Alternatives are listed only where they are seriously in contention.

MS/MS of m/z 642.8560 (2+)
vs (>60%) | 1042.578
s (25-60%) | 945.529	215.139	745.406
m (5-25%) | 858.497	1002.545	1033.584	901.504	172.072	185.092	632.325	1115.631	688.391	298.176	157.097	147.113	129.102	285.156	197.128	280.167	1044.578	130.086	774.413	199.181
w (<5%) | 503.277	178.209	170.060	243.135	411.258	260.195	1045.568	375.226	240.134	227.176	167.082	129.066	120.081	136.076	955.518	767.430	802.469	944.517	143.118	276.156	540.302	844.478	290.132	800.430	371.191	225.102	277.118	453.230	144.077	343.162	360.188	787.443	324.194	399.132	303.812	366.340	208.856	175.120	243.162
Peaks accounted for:
129.102  y1-H2O
130.086  y1-NH3
147.113  y1
157.097  int. PS-CO
167.082  int. PS-H2O
185.092  int. PS
199.181  int. IL-CO
215.139  a2
227.176  int. IL
243.135  b2
276.156  y2
280.167  int. IPS-H2O
298.176  int. IPS
371.191  int. LEQ
375.226  y3
411.258  int. IPSI
503.277  y4
540.302  b5
632.325  y5
745.406  y6
858.497  y7
945.529  y8
1042.578  y9
Ranked matches:
1. EIPSILEQVEK [almost certain]
Chemical formula: C57H97N13O20
Mass error: +0.1 ppm
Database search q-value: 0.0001
Protein match: Dystrophin-like (LOC113506467, A0A7E5WY61)
Location: 724-734

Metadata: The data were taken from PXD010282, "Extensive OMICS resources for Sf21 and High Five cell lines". Species listed for the study: Spodoptera frugiperda and Trichoplusia ni. Experimental condition: strain: High Five; material: cells; extract: tryptic peptides, high pH reversed-phase prefractionated; method: MaxQuant Andromeda peak list, HCD FTMS. The proteins had been digested by trypsin. The peak lists were processed by MaxQuant, which moves fragments of known charge to their 1+ m/z.